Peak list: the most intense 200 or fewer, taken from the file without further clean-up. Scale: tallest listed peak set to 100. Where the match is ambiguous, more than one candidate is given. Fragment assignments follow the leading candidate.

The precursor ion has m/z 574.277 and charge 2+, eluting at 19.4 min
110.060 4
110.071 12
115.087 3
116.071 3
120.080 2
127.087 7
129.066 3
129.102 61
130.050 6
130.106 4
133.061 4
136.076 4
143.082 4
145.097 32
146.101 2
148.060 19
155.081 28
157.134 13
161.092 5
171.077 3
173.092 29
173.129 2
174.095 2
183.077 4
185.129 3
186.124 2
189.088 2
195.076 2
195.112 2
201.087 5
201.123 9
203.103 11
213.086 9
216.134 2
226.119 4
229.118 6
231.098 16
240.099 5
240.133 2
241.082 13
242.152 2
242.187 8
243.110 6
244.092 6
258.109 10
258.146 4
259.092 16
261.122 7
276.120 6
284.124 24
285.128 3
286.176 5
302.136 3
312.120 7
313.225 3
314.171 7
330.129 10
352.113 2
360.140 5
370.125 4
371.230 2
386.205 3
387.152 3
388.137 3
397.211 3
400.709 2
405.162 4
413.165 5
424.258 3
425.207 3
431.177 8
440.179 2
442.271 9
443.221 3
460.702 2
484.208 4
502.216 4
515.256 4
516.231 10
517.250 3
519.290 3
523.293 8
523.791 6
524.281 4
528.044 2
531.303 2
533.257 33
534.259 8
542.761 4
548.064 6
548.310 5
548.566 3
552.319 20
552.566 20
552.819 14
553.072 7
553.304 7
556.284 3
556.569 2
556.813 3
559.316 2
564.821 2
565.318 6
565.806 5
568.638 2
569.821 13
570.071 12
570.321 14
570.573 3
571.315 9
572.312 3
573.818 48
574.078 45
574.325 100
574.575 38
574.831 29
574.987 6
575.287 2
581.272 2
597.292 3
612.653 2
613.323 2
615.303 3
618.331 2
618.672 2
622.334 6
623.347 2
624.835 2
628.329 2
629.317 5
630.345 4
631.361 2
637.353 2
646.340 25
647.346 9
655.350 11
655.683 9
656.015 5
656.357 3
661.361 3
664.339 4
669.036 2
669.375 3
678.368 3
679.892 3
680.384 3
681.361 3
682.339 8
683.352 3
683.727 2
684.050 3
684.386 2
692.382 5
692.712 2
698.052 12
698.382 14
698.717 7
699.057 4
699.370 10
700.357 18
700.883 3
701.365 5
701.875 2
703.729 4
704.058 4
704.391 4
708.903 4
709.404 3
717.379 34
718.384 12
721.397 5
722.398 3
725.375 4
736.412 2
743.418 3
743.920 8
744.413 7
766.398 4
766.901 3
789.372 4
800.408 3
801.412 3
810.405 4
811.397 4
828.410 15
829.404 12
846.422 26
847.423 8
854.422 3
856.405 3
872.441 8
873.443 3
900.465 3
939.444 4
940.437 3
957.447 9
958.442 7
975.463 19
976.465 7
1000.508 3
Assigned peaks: y1 at 148.060; y2 at 276.120; y3 at 405.162; y4 at 533.257; y5 at 646.340; y6 at 717.379; y7 at 846.422; y8 at 975.463; b2 at 173.092; b3 at 302.136; b4 at 431.177; b5 at 502.216; b6 at 615.303; b8 at 872.441; y1-H2O at 130.050; y2-H2O at 258.109; y2-NH3 at 259.092; y3-H2O at 387.152; y3-NH3 at 388.137; y4-NH3 at 516.231; y5-H2O at 628.329; y5-NH3 at 629.317; y6-H2O at 699.370; y6-NH3 at 700.357; y7-H2O at 828.410; y8-H2O at 957.447; b2-H2O at 155.081; b3-H2O at 284.124; b4-H2O at 413.165; b5-H2O at 484.208; b6-H2O at 597.292; b8-H2O at 854.422; a2 at 145.097; int. AL-CO at 157.134; int. EA-H2O at 183.077; int. AL at 185.129; int. EA at 201.087; int. TE-CO at 203.103; int. TE-H2O at 213.086; int. TE at 231.098; int. KE-H2O at 240.133; int. LK at 242.187; int. KE at 258.146; int. EEA-H2O at 312.120; int. ALK at 313.225; int. EAL at 314.171; int. EEA at 330.129; int. TEE at 360.140; int. LKE at 371.230; int. KEQ at 386.205; a2 isotope at 146.101; b2 isotope at 174.095; b3-H2O isotope at 285.128; y4 isotope at 534.259; y5 isotope at 647.346; y6-NH3 isotope at 701.365; y6 isotope at 718.384; y7 isotope at 847.423; b8 isotope at 873.443; y8-H2O isotope at 958.442; y8 isotope at 976.465
Candidate: ATEEALKEQE [very strong, 99%]
Chemical formula: C47H78N12O21
Calculated monoisotopic mass: 1146.5404 Da
Protein match: Ubiquitin-conjugating enzyme E2 H (UBE2H, P62256)
Residues: 149-158
Species: Homo sapiens
Precursor neutral mass: 1146.539 Da

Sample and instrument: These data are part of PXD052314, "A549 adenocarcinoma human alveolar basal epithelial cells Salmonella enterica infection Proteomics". Species listed for the study: Escherichia coli and Homo sapiens. Recorded for this sample: strain: A549; material: cells. Proteolytic digestion was not part of the sample preparation. Instrument and fragmentation method: Orbitrap Exploris 480, HCD.